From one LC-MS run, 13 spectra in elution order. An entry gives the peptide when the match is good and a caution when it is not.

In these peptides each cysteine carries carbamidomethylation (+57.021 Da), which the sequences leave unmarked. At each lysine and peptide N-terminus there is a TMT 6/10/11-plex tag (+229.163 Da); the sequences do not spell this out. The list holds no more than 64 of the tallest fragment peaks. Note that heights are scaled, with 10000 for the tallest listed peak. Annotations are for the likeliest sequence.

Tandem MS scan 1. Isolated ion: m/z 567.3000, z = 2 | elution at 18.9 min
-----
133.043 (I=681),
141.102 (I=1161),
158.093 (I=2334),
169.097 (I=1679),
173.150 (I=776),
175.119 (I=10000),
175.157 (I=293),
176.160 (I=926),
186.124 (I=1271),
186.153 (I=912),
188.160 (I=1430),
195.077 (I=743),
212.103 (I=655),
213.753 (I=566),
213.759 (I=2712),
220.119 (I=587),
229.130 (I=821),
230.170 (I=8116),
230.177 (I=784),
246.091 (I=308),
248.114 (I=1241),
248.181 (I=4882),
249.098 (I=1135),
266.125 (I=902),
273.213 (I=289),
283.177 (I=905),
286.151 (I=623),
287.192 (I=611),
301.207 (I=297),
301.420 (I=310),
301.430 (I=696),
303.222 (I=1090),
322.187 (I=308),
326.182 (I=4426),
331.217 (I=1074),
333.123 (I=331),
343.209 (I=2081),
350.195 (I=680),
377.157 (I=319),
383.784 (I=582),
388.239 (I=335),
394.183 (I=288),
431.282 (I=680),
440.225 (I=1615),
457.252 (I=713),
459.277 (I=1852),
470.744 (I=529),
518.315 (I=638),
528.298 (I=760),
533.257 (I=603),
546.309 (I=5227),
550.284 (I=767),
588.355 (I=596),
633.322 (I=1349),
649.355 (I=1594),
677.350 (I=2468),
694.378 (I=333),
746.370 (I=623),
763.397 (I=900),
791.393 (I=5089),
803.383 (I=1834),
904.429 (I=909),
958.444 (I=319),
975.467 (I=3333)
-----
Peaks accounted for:
175.119  y1 +R
343.209  y3 +PA
457.252  y4 +N
229.130  y4 2+
803.383  y8
331.217  b1 +T
388.239  b2 +G
459.277  b3 +A
546.309  b4 +S
677.350  b5 +M
791.393  b6 +N
158.093  y1-NH3
326.182  y3-NH3
440.225  y4-NH3
528.298  b4-H2O
303.222  a1
431.282  a3
518.315  a4
649.355  a5
763.397  a6
141.102  int(PA-CO)
169.097  int(PA)
212.103  int(NP)
246.091  int(MN)
333.123  int(SMN)
230.170  whole tag
Candidates: {"TGASMNPAR": "high"}
Termini: one end was not made by the enzyme

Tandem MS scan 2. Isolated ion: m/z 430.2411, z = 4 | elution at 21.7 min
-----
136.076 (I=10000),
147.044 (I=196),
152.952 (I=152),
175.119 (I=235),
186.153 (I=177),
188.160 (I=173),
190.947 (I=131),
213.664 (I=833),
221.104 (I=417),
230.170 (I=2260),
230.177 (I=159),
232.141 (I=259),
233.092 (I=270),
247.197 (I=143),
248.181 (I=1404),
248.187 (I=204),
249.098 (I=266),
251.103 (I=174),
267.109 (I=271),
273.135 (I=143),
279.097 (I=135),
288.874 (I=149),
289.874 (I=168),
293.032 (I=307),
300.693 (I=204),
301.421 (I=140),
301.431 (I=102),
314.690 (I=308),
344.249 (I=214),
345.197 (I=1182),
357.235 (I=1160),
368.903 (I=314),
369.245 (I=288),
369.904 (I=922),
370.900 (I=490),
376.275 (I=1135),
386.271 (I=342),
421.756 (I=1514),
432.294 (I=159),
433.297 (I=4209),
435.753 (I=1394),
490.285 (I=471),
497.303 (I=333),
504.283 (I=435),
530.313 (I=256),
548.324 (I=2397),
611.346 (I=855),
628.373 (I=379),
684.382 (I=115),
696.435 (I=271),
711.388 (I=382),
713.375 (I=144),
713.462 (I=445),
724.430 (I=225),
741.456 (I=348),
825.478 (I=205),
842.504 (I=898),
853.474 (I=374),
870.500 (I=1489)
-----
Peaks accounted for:
376.275  y1 +K
433.297  y2 +G
548.324  y3 +N[Deamidated]
711.388  y4 +Y
386.271  b1 +R
628.373  b3 +QN
314.690  b3 2+
741.456  b4 +L
870.500  b5 +E
435.753  b5 2+
504.283  b6 2+ +H
530.313  y3-H2O
497.303  b2-NH3
611.346  b3-NH3
724.430  b4-NH3
853.474  b5-NH3
713.462  a4
842.504  a5
249.098  int(EH-H2O)
251.103  int(YN[Deamidated]-CO)
267.109  int(EH)
279.097  int(YN[Deamidated])
136.076  Imm-Y
230.170  whole tag
Candidates: {"RQNLEHYN[Deamidated]GK": "fairly high"}

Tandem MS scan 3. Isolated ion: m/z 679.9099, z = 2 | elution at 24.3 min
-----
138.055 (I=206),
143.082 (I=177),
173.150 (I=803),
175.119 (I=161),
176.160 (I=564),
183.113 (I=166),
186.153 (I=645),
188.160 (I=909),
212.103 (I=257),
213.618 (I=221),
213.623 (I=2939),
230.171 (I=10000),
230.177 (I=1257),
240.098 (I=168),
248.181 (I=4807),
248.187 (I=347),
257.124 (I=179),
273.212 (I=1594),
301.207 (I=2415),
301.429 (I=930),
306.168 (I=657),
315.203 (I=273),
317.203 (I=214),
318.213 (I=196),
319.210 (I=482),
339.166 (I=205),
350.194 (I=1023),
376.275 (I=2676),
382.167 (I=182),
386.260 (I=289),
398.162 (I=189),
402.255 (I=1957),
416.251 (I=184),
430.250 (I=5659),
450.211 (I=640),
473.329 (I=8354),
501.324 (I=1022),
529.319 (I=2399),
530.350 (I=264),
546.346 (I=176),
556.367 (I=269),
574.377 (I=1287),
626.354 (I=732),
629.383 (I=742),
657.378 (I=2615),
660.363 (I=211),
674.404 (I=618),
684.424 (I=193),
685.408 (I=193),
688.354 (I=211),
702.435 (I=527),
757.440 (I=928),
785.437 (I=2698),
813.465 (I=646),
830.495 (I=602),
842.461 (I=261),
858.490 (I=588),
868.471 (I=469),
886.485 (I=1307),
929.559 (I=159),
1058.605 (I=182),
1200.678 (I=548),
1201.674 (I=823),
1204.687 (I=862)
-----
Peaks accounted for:
376.275  y1 +K
473.329  y2 +P
574.377  y3 +T
702.435  y4 +Q
830.495  y5 +Q
929.559  y6 +V
1058.605  y7 +E
301.207  b1 +A
430.250  b2 +E
529.319  b3 +V
657.378  b4 +Q
785.437  b5 +Q
886.485  b6 +T
556.367  y3-H2O
684.424  y4-H2O
685.408  y4-NH3
813.465  y5-NH3
868.471  b6-H2O
273.212  a1
402.255  a2
501.324  a3
629.383  a4
757.440  a5
858.490  a6
257.124  int(QQ)
230.171  whole tag
Candidates: {"AEVQQTPK": "high"}
Protein: Huntingtin (Htt, P42859) | Termini: one end was not made by the enzyme

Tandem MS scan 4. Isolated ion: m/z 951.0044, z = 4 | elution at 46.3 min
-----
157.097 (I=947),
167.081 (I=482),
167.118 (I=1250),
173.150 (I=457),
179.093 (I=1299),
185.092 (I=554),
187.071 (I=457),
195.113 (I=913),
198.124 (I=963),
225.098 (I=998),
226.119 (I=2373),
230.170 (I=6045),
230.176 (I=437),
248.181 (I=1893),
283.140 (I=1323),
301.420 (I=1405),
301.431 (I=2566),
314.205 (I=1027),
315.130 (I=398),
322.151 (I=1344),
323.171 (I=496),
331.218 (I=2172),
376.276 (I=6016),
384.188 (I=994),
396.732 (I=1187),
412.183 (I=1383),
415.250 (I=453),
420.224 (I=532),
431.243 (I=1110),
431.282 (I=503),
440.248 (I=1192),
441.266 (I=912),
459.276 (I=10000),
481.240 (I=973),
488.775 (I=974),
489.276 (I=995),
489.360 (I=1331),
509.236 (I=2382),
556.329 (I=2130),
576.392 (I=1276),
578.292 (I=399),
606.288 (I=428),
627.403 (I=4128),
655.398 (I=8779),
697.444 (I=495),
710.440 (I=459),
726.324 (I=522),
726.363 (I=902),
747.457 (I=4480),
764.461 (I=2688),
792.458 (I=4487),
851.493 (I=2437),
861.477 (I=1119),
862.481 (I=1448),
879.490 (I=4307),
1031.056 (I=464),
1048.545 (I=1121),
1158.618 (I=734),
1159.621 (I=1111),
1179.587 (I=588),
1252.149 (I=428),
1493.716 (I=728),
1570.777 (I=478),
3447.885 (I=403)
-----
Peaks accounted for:
376.276  y1 +K
489.360  y2 +I
576.392  y3 +S
747.457  y5 +GN
862.481  y6 +D
1048.545  y8 +GE
1179.587  y9 +M
1493.716  y12 +EGQ
1031.056  y15 2+ +PKL
1158.618  y18 2+ +PSA
331.218  b1 +T
459.276  b2 +Q
556.329  b3 +P
655.398  b4 +V
792.458  b5 +H
396.732  b5 2+
879.490  b6 +S
440.248  b6 2+
488.775  b7 2+ +P
441.266  b2-H2O
861.477  b6-H2O
431.243  b6-H2O 2+
431.282  a2
627.403  a4
764.461  a5
851.493  a6
157.097  int(SP-CO)
167.081  int(SP-H2O)
167.118  int(PP-CO)
185.092  int(SP)
187.071  int(GE)
195.113  int(PP)
198.124  int(QP-CO)
225.098  int(HS)
226.119  int(QP)
283.140  int(PQG)
315.130  int(QGE)
322.151  int(HSP)
323.171  int(PPQ)
412.183  int(PQGE)
420.224  int(PPPQ)
509.236  int(PPQGE)
606.288  int(PPPQGE)
697.444  int(PKLE)
710.440  int(PSAPK)
230.170  whole tag
489.276  b7 2+ M+1
Candidates: {"TQPVHSPPPQGEPSAPKLEGQMGEDGNSIK isolated at M+1": "fairly high"}
Protein: Neural cell adhesion molecule 1 (Ncam1, A0A0A6YY91)

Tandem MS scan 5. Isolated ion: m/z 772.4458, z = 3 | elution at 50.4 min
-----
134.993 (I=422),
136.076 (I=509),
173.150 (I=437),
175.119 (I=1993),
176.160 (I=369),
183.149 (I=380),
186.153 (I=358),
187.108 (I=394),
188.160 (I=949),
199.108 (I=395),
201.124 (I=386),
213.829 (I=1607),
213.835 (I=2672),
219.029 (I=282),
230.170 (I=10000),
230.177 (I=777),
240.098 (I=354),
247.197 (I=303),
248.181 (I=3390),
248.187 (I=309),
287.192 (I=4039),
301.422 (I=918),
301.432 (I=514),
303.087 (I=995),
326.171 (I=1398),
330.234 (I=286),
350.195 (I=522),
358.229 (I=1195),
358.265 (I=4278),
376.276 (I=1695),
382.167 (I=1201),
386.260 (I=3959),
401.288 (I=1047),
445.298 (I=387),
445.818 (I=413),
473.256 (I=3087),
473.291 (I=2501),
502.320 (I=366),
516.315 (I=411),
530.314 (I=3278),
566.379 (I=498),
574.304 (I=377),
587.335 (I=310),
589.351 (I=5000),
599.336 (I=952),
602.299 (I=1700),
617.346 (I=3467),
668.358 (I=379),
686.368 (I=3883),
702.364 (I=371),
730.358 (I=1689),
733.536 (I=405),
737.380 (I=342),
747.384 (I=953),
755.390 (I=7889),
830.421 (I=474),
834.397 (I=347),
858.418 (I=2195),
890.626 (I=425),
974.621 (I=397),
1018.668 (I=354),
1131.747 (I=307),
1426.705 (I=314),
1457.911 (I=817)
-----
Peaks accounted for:
376.276  y1 +K
733.536  y2 +K
1018.668  y5 +EGV
1131.747  y6 +L
566.379  y6 2+
358.229  b1 +Q
473.256  b2 +D
602.299  b3 +E
730.358  b4 +Q
858.418  b5 +Q
358.265  y1-H2O
330.234  a1
574.304  a3
702.364  a4
830.421  a5
230.170  whole tag
Candidates: {"QDEQQPLDLEGVKK isolated at M+1": "fairly high"}
Protein: Histone-lysine N-methyltransferase 2A (Kmt2a, P55200)

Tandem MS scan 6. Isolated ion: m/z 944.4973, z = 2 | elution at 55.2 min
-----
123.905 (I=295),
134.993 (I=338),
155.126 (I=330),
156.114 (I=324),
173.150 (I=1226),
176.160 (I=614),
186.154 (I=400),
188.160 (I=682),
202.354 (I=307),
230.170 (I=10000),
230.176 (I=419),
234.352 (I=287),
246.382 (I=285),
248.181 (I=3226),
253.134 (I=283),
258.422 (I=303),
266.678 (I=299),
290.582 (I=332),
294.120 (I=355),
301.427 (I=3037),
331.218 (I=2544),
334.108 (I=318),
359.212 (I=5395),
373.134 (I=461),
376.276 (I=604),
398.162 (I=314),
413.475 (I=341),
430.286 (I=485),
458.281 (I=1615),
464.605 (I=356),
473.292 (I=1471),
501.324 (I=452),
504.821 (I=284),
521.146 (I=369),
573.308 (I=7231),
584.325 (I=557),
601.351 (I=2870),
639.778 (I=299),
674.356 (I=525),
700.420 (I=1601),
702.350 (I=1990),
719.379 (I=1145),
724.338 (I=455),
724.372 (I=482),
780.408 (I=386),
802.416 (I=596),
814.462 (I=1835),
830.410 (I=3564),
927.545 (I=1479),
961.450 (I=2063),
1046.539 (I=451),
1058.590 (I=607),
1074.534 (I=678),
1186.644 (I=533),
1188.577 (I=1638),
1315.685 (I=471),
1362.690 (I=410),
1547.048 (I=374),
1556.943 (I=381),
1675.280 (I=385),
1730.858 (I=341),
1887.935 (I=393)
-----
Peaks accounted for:
376.276  y1 +K
473.292  y2 +N[Ammonia-loss]
601.351  y3 +Q
700.420  y4 +V
814.462  y5 +N
927.545  y6 +L
1058.590  y7 +M
1186.644  y8 +Q
1315.685  y9 +E
359.212  b1 +E
458.281  b2 +V
573.308  b3 +D
702.350  b4 +E
830.410  b5 +Q
961.450  b6 +M
1074.534  b7 +L
1188.577  b8 +N
584.325  y3-NH3
331.218  a1
430.286  a2
674.356  a4
802.416  a5
1046.539  a7
373.134  int(DEQ)
230.170  whole tag
Candidates: {"EVDEQMLNVQN[Ammonia-loss]K": "medium"}

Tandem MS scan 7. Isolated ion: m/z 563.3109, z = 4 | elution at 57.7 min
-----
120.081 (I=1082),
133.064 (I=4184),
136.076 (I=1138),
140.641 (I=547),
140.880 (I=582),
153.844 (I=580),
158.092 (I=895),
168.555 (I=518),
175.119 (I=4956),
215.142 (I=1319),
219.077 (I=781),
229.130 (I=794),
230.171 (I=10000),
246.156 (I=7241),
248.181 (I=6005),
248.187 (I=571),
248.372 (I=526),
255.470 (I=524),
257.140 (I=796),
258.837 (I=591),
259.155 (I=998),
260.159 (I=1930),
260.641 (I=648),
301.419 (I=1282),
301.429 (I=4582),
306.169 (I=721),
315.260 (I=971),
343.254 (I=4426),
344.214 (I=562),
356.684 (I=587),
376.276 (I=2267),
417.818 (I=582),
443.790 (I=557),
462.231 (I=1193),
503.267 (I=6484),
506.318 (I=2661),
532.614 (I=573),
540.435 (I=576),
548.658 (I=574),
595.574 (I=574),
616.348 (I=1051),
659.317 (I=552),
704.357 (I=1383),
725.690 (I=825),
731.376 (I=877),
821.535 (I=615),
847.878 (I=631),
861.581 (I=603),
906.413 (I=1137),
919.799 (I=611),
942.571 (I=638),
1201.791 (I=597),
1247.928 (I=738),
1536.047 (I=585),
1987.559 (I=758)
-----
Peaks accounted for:
175.119  y1 +R
246.156  y2 +A
462.231  y4 +SE
704.357  y6 +LE
906.413  y8 +SD
503.267  b3 +ASD
616.348  b4 +L
731.376  b5 +D
158.092  y1-NH3
229.130  y2-NH3
230.171  whole tag
Candidates: {"ASDLDRKVSDLESEAR isolated at M+1": "high"}
Protein: Laminin subunit gamma-1 (Lamc1, P02468)

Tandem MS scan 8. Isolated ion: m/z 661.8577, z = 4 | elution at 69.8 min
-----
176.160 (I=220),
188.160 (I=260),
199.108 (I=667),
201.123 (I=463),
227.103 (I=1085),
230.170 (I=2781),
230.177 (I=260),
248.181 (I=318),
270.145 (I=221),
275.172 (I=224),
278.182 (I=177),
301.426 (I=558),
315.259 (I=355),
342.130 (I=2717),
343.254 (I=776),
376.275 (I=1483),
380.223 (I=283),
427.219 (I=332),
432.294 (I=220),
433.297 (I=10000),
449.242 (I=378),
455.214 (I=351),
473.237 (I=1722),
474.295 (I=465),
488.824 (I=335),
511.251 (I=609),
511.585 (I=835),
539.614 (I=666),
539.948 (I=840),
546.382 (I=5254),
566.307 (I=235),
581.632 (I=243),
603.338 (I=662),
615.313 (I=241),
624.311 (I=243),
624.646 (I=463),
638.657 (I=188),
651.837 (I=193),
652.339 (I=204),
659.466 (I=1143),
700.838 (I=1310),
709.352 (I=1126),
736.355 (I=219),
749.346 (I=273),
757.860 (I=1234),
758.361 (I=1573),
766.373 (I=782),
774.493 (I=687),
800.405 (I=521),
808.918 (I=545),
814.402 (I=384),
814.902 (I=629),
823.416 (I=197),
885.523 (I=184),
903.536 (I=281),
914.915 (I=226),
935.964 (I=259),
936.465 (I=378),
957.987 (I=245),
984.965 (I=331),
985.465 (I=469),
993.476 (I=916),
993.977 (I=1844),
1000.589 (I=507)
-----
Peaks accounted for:
376.275  y1 +K
433.297  y2 +G
546.382  y3 +L
659.466  y4 +I
774.493  y5 +D
903.536  y6 +E
1000.589  y7 +P
343.254  b1 +L
474.295  b2 +M
603.338  b3 +E
380.223  b4 2+ +R
651.837  b8 2+
709.352  b9 2+ +N[Deamidated]
473.237  b9 3+
766.373  b10 2+ +N
511.251  b10 3+
935.964  b13 2+ +LPE
624.311  b13 3+
993.476  b14 2+ +D
885.523  y6-H2O
700.838  b9-NH3 2+
757.860  b10-NH3 2+
814.402  b11-NH3 2+
984.965  b14-NH3 2+
315.259  a1
199.108  int(PE-CO)
227.103  int(PE)
342.130  int(PED)
455.214  int(LPED)
230.170  whole tag
511.585  b10 3+ M+1
624.646  b13 3+ M+1
652.339  b8 2+ M+1
758.361  b10-NH3 2+ M+1
814.902  b11-NH3 2+ M+1
936.465  b13 2+ M+1
985.465  b14-NH3 2+ M+1
993.977  b14 2+ M+1
Candidates: {"LMEREEREN[Deamidated]NLPEDILGK": "medium"}

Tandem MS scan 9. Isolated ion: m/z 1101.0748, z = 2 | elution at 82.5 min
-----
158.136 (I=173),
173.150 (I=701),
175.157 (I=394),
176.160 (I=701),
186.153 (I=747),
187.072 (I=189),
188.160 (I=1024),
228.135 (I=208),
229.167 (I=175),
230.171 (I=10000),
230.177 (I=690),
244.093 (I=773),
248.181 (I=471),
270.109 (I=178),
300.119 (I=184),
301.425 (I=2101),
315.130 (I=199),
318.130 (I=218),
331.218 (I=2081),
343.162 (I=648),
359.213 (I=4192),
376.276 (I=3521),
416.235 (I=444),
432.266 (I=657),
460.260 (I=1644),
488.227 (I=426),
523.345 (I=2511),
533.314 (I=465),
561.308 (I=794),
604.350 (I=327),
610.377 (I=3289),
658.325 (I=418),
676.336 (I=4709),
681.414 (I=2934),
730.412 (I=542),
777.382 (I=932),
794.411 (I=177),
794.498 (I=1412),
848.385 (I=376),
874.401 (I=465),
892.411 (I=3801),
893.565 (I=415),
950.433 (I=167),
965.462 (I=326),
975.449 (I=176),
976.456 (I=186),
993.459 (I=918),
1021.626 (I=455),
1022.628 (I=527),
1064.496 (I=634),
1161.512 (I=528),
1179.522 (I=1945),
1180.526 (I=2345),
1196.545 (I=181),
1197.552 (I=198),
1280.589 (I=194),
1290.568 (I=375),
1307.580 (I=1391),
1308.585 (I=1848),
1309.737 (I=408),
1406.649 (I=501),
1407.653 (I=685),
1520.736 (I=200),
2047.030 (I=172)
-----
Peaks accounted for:
376.276  y1 +K
523.345  y2 +F
610.377  y3 +S
681.414  y4 +A
794.498  y5 +I
893.565  y6 +V
1021.626  y7 +Q
604.350  y9 2+ +AD
359.213  b1 +E
460.260  b2 +T
561.308  b3 +T
676.336  b4 +D
777.382  b5 +T
892.411  b6 +D
993.459  b7 +T
1064.496  b8 +A
1179.522  b9 +D
1307.580  b10 +Q
1406.649  b11 +V
658.325  b4-H2O
874.401  b6-H2O
975.449  b7-H2O
1161.512  b9-H2O
331.218  a1
432.266  a2
533.314  a3
965.462  a7
187.072  int(AD)
228.135  int(QV)
244.093  int(DQ)
300.119  int(TTD-H2O)
315.130  int(ADQ)
318.130  int(TTD)
343.162  int(DQV)
230.171  whole tag
976.456  b7-H2O M+1
1022.628  y7 M+1
1180.526  b9 M+1
1308.585  b10 M+1
1407.653  b11 M+1
Candidates: {"ETTDTDTADQVIASFK isolated at M+1": "fairly high"}
Protein: Alpha-actinin-4 (Actn4, P57780)

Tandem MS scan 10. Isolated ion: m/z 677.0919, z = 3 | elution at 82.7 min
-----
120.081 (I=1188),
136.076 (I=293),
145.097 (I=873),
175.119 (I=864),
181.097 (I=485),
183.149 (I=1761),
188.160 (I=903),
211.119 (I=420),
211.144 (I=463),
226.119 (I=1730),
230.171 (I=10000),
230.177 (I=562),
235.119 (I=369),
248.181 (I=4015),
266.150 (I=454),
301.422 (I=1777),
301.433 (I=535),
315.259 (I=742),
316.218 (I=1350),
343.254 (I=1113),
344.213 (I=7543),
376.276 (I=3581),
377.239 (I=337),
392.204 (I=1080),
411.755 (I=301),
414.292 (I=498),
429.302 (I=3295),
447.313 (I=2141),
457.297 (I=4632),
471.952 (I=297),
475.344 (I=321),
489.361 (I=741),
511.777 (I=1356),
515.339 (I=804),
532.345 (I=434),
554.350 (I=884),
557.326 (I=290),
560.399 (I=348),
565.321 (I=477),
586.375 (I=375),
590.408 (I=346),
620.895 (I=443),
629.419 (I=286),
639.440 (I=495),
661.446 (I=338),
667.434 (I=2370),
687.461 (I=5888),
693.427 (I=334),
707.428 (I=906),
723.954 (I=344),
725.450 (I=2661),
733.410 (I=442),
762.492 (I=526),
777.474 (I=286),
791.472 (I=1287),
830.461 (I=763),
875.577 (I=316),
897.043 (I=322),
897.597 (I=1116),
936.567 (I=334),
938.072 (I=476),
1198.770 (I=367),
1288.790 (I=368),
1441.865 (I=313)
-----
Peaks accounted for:
376.276  y1 +K
447.313  y2 +A
560.399  y3 +I
661.446  y4 +T
762.492  y5 +T
875.577  y6 +I
343.254  b1 +I
414.292  b2 +A
515.339  b3 +T
586.375  b4 +A
429.302  y2-H2O
725.450  b5-NH3
411.755  b6-NH3 2+
315.259  a1
120.081  Imm-F
230.171  whole tag
Candidates: {"IATARPPAFITTIAK": "high"}
Protein: WD repeat-containing protein 7 (Wdr7, Q920I9) | Termini: one end was not made by the enzyme

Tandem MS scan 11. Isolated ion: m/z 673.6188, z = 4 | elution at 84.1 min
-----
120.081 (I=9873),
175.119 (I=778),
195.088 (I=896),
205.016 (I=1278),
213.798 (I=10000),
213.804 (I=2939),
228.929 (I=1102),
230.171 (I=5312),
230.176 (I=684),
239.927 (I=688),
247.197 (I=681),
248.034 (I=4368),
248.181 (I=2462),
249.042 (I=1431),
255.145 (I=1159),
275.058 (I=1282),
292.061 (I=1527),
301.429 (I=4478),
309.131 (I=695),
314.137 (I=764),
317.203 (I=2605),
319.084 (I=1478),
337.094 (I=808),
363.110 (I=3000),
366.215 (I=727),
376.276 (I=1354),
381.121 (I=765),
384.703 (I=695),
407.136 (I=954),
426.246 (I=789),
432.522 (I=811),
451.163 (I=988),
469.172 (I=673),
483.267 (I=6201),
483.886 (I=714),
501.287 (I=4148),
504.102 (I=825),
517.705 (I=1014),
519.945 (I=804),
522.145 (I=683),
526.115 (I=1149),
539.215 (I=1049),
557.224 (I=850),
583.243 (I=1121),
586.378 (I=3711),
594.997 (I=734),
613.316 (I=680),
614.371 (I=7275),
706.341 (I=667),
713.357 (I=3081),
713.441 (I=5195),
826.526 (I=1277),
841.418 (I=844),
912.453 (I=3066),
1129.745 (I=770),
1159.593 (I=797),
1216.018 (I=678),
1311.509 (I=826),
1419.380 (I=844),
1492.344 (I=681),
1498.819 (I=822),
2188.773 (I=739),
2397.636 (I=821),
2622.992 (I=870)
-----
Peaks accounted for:
175.119  y1 +R
426.246  y4 +PGP
483.267  y5 +G
713.357  y7 +TE
841.418  y8 +Q
912.453  y9 +A
317.203  b1 +S
501.287  b3 +PS
614.371  b4 +L
713.441  b5 +V
826.526  b6 +L
255.145  y2-NH3
586.378  a4
309.131  int(NHG)
120.081  Imm-F
230.171  whole tag
Candidates: {"SPSLVLFLNHGHFVAQTEGPGPR isolated at M+2": "fairly high"}

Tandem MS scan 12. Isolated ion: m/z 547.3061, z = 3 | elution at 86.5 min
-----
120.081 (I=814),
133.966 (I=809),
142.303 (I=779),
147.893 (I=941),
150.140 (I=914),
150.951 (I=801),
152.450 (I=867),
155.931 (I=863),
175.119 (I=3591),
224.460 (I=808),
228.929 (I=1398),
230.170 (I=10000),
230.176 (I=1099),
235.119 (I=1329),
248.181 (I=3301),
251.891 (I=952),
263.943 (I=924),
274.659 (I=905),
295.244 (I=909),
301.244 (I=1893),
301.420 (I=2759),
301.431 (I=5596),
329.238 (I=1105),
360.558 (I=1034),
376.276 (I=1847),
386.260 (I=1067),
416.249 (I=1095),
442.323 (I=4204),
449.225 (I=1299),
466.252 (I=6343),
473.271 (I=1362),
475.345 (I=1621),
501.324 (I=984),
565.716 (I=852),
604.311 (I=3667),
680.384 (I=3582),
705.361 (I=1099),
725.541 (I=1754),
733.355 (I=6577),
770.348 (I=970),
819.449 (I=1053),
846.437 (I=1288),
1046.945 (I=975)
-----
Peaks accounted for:
175.119  y1 +R
466.252  y4 +PHG
680.384  y6 +TL
416.249  b1 +W
473.271  b2 +G
604.311  b3 +M
733.355  b4 +E
846.437  b5 +L
449.225  y4-NH3
705.361  a4
230.170  whole tag
Candidates: {"WGMELLTLPHGR isolated at M+1": "high"}
Protein: SH2 domain-containing protein 3C (Sh2d3c, Q9QZS8)

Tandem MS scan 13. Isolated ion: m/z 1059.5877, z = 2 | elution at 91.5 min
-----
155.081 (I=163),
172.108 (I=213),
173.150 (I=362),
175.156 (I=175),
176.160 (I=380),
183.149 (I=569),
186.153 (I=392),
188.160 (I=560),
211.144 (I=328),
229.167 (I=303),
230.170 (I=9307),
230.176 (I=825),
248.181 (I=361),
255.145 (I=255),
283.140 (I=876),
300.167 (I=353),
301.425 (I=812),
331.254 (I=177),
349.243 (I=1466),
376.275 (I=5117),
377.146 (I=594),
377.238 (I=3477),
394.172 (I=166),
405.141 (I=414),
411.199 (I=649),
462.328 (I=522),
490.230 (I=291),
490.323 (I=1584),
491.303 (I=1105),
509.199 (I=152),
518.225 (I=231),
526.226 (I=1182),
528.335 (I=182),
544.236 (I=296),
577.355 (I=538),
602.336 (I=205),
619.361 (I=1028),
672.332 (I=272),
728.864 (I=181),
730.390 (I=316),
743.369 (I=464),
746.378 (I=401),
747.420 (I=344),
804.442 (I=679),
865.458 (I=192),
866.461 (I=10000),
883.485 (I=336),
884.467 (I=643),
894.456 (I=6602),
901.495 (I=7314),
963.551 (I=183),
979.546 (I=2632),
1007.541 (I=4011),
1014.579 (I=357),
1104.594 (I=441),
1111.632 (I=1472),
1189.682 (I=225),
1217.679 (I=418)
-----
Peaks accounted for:
376.275  y1 +K
491.303  y2 +D
619.361  y3 +Q
747.420  y4 +Q
804.442  y5 +G
901.495  y6 +P
1014.579  y7 +I
1111.632  y8 +P
377.238  b1 +F
490.323  b2 +L
577.355  b3 +S
894.456  b6 +N[Ammonia-loss]GY
1007.541  b7 +I
1104.594  b8 +P
1217.679  b9 +I
602.336  y3-NH3
730.390  y4-NH3
883.485  y6-H2O
884.467  y6-NH3
349.243  a1
462.328  a2
866.461  a6
979.546  a7
1189.682  a9
155.081  int(PG)
183.149  int(IP-CO)
211.144  int(IP)
283.140  int(PGQ)
405.141  int(SN[Ammonia-loss]GY)
411.199  int(PGQQ)
526.226  int(PGQQD)
230.170  whole tag
Candidates: {"FLSN[Ammonia-loss]GYIPIPGQQDK": "medium"}

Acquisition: The sample was sourced from Mus musculus. Conditions of this sample: run type: fraction series; material: hippocampus; time: 12 months of age; extract: RIPA-insoluble fraction (8 M urea, 2% SDS); tmt mix: wild type and N40K transgenic; fraction: 35. Protease for the digest: trypsin. Mass spectrometer: Q Exactive HF. Fragmentation method: HCD.